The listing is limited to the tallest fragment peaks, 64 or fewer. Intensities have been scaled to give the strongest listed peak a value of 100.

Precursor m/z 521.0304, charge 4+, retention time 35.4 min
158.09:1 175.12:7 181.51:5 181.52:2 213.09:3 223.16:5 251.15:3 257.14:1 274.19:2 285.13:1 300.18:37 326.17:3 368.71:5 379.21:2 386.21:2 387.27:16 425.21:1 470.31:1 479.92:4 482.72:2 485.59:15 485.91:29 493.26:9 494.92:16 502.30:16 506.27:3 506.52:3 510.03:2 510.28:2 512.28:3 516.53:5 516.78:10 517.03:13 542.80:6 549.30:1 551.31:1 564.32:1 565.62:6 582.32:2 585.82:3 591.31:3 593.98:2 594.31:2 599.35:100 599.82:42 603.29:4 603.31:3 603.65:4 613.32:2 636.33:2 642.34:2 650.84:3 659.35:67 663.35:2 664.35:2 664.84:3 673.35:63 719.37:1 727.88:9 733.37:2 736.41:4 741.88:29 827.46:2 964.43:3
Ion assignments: 175.12 -> y1 +R; 274.19 -> y2 +V; 387.27 -> y3 +L; 502.30 -> y4 +D; 599.35 -> y5 +P; 300.18 -> y5 2+; 736.41 -> y6 +H; 368.71 -> y6 2+; 613.32 -> y10 2+; 642.34 -> y17 3+; 158.09 -> b3 2+ +RSA; 386.21 -> b4 +A; 379.21 -> b7 2+ +TNR; 493.26 -> b9 2+ +VE; 542.80 -> b10 2+ +V; 599.82 -> b11 2+ +N; 673.35 -> b12 2+ +F; 741.88 -> b13 2+ +H; 494.92 -> b13 3+; 565.62 -> b15 3+ +PD; 603.31 -> b16 3+ +L; 636.33 -> b17 3+ +V; 582.32 -> y5-NH3; 591.31 -> b11-NH3 2+; 664.35 -> b12-H2O 2+; 664.84 -> b12-NH3 2+; 733.37 -> b13-NH3 2+; 516.53 -> parent-H2O 4+; 516.78 -> parent-NH3 4+; 213.09 -> int PD; 257.14 -> int FH-CO; 285.13 -> int FH; 326.17 -> int PDL; 517.03 -> parent-NH3 4+ isotope; 603.65 -> b16 3+ isotope
Top hit: RSAATNRVEVNFHPDLVR
Confidence: high, 99%
Modified residues: none
Error: -0.1 ppm
Matched intensity: 70%

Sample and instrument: Taxon: Chlamydomonas reinhardtii. Sample conditions: strain: CC-4422 (dhc1b-3, mt+); genotype: dhc1b-3 temperature-sensitive dynein-2 heavy chain mutant; material: cilia; treatment: 34 °C for 10 hours, in situ DSSO cross-linking; medium: Tris-acetate-phosphate (TAP); extract: DSSO cross-linked peptides, size exclusion chromatography fraction; fraction: SEC B12. Proteolytic enzyme: trypsin. Mass spectrometer used: Orbitrap Eclipse.